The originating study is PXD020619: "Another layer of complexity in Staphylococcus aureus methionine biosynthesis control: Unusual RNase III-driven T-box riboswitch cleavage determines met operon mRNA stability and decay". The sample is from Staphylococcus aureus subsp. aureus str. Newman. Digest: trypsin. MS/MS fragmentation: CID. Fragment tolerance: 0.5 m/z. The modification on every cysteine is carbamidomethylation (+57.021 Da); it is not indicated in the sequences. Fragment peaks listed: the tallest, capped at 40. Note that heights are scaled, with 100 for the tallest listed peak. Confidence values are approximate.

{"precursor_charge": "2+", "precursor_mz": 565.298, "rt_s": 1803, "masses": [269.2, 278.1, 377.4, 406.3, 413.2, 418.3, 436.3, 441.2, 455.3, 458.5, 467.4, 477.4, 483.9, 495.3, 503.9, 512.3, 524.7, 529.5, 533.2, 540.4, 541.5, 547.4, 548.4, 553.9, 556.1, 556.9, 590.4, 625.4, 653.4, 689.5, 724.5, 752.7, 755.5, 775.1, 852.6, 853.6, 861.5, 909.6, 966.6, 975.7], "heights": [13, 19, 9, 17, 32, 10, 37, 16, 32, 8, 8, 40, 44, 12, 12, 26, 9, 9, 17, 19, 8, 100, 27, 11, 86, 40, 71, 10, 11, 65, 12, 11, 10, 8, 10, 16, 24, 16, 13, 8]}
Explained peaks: prec-H2O 2+ 556.1, y_5 590.4, y_6 689.5, y_9 2+ 483.9, y_4 477.4, a_4 413.2, y_8 2+ 455.3, b_8 861.5, b_5 540.4, b_3 278.1, y_3 406.3, b_4 441.2, y_8 909.6, y_2 269.2, y_9 966.6, b_7 724.5, b_6 653.4, y_7 852.6, a_6 625.4, b_9 975.7, b_5 M+1 541.5
Candidate peptides:
#1 YGGYVLAHNK[Label:13C(6)15N(2)] [99%]
Molecular formula: C46[13C]6H76N12[15N]2O14; Share of listed intensity explained: 60%; Source protein: Phosphoglucosamine mutase (glmM, A6QJ02); Protein positions: 29-38; Species: Staphylococcus aureus